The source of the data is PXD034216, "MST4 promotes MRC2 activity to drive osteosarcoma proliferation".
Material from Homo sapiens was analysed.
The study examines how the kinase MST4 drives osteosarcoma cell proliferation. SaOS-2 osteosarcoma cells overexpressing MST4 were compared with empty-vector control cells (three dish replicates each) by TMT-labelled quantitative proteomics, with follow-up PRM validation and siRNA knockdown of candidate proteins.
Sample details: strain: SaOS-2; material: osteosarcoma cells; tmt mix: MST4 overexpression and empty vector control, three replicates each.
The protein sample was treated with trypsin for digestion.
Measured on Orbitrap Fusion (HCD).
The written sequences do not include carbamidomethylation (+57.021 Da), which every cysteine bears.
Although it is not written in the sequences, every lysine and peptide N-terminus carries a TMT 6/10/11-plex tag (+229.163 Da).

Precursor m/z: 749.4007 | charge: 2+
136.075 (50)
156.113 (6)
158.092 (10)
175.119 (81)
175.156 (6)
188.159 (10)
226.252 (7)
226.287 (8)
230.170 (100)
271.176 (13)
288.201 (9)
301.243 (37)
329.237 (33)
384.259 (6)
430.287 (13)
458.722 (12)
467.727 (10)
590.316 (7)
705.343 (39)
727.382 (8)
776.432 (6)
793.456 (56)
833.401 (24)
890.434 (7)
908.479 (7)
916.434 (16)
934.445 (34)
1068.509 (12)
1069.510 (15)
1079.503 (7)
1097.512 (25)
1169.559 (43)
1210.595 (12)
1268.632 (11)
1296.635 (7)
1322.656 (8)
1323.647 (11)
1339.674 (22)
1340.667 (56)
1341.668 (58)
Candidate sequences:
1) VTCDQTYLLR	99%
Modifications: only the fixed ones | Cleavages seen: 9 of 9 | Organism: Homo sapiens | Precursor neutral mass: 1496.787 Da | Residues the ladder does not order: none
Fragment assignments:
y1: 175.119
y2: 288.201
y6: 793.456
y7: 908.479
y8: 1068.509
y9: 1169.559
b1: 329.237
b2: 430.287
b3: 590.316
b4: 705.343
b5: 833.401
b6: 934.445
b7: 1097.512
b8: 1210.595
y1-NH3: 158.092
y2-NH3: 271.176
y3-NH3: 384.259
y6-NH3: 776.432
b6-H2O: 916.434
b7-H2O: 1079.503
a1: 301.243
a7: 1069.510
immonium Y: 136.075
cleaved tag: 230.170